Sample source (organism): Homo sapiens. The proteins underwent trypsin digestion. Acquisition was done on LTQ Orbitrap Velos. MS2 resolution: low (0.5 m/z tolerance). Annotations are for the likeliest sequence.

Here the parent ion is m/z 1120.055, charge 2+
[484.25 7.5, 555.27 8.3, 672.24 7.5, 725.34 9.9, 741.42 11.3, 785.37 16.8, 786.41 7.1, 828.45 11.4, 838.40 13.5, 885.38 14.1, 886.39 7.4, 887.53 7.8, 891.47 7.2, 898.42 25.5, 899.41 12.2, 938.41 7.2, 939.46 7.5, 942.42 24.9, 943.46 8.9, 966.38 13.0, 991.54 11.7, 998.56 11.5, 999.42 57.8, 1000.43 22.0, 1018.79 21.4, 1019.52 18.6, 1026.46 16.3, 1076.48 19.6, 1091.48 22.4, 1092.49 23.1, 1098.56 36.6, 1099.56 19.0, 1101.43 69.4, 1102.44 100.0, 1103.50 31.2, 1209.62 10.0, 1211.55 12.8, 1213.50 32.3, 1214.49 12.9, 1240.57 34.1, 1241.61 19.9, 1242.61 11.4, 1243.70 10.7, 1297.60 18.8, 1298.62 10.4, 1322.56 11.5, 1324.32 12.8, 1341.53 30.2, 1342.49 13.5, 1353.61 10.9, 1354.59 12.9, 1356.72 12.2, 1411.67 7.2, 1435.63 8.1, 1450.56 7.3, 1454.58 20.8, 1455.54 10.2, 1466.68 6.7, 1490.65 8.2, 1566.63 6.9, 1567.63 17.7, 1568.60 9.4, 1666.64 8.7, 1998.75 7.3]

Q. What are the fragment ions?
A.
- 484.25: y4
- 555.27: y5
- 741.42: y6
- 828.45: y7
- 885.38: y8
- 942.42: y9
- 999.42: y10
- 1098.56: y11
- 1213.50: y12
- 1341.53: y13
- 1454.58: y14
- 1567.63: y15
- 1076.48: y20^2+
- 672.24: b6
- 785.37: b7
- 898.42: b8
- 1026.46: b9
- 1240.57: b11
- 1297.60: b12
- 1354.59: b13
- 1411.67: b14
- 998.56: a9
- 1666.64: b16-H2O or y16
- 786.41: b7 M+1
- 886.39: y8 M+1
- 899.41: b8 M+1
- 943.46: y9 M+1
- 1000.43: y10 M+1
- 1099.56: y11 M+1
- 1214.49: y12 M+1
- 1241.61: b11 M+1
- 1298.62: b12 M+1
- 1342.49: y13 M+1
- 1455.54: y14 M+1
- 1568.60: y15 M+1

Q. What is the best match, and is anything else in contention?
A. SDPLC(cam)VLLQDVGGGSWAELGR(+10) (prob. 0.99)

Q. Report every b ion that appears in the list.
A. b6, b7, b8, b9, b11, b12, b13 and b14.